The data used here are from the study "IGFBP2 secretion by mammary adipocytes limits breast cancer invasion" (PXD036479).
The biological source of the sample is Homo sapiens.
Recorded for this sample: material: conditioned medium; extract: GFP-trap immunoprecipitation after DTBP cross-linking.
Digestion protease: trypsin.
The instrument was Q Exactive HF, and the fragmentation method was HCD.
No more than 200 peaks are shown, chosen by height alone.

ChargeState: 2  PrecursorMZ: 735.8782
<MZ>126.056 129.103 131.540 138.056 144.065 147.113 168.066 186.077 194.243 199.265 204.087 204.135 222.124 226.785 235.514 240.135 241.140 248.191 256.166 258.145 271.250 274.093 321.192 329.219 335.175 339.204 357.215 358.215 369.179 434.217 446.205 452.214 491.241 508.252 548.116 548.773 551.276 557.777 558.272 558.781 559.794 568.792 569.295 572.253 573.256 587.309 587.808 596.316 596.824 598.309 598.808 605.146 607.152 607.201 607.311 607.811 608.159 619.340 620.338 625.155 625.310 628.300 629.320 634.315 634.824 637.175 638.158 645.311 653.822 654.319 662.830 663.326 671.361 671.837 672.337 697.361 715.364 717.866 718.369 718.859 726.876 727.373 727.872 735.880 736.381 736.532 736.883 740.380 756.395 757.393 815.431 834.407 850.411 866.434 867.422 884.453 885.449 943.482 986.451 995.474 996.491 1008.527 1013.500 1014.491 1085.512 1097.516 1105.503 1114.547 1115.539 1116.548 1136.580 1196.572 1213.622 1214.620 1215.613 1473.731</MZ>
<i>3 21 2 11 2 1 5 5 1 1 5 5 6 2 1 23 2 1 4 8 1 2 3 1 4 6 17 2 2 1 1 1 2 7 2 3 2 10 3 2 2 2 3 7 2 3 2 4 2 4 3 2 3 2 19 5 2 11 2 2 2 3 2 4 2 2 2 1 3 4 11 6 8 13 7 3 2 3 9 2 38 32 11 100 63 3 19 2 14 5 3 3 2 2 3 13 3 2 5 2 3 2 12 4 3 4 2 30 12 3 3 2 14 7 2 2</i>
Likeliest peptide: EKVTEQHRQMGK (very high)
Chemical formula: C60H103N21O20S | Calculated monoisotopic mass: 1469.7409 Da | Error: +0.6 ppm | Share of listed intensity explained: 74% | Residues the ladder does not order: none
Matched peaks:
129.103: y1-H2O
147.113: y1
204.135: y2
240.135: b2-H2O
241.140: b2-H2O 13C
258.145: b2
329.219: a3
335.175: y3
339.204: b3-H2O
357.215: b3
358.215: b3 13C
434.217: y7-NH3++
446.205: y4-NH3
548.773: y9-H2O++
557.777: y9++
559.794: b9-H2O++
568.792: b9++
569.295: b5-H2O
587.309: b5
598.309: y10-H2O++
598.808: y10-H2O++ 13C
607.311: y10++
607.811: y10++ 13C
619.340: y5
620.338: y5 13C
625.310: b10-H2O++
634.315: b10++
653.822: b11-H2O++
654.319: b11-NH3++
662.830: b11++
663.326: b11++ 13C
671.361: y11++
697.361: b6-H2O
715.364: b6
726.876: prec-H2O++
727.373: prec-H2O++ 13C
727.872: prec-H2O++ 13C2
735.880: prec++
736.381: prec++ 13C
736.883: prec++ 13C2
756.395: y6
757.393: y6 13C
834.407: b7-H2O
867.422: y7-NH3
884.453: y7
885.449: y7 13C
1008.527: b8
1013.500: y8
1097.516: y9-NH3
1114.547: y9
1136.580: b9
1213.622: y10
1214.620: y10 13C
1215.613: y10 13C2